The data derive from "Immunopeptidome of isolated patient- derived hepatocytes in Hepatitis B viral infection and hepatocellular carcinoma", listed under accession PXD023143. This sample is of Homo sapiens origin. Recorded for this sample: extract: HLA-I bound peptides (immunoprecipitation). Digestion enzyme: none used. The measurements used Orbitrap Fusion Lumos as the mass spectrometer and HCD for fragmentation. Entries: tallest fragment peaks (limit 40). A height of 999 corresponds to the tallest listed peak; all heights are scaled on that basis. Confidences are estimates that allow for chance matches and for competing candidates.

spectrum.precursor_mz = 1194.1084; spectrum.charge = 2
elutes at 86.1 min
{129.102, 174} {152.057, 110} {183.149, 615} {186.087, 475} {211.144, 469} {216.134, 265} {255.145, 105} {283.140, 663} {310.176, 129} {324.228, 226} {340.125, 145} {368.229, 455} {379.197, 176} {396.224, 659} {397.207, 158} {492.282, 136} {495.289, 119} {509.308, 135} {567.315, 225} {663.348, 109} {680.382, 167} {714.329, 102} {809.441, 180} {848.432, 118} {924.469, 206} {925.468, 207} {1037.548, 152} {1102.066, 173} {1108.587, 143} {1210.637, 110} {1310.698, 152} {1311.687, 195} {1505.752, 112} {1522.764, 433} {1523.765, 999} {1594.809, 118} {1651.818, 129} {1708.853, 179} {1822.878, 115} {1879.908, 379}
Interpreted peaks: 310.176 = y(2) +KY, 397.207 = y(3) +S, 567.315 = y(5) +GL, 809.441 = y(7) +EL, 924.469 = y(8) +D, 1037.548 = y(9) +L, 1108.587 = y(10) +A, 1522.764 = y(14), 186.087 = b(2) +AN, 283.140 = b(3) +P, 396.224 = b(4) +I, 509.308 = b(5) +I, 379.197 = b(4)-NH3, 492.282 = b(5)-NH3, 663.348 = b(7)-NH3, 848.432 = b(10)-NH3, 255.145 = a(3), 368.229 = a(4), 183.149 = internal PI-CO, 211.144 = internal PI, 216.134 = internal SK, 324.228 = internal PII, 495.289 = internal PIIGN, 925.468 = y(8)+i
Putative peptide: ANPIIGNGGAPDTTALDELGLSKY (0.99)
Formula: C104H167N27O37; Explained intensity: 66%; Bonds covered: 12 of 23; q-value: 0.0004; Organism: Homo sapiens; Observed mass: 2386.202 Da; Order taken from the database: A1-N2, G6-A10, P11-T14, E18-L19, G20-L21, K23-Y24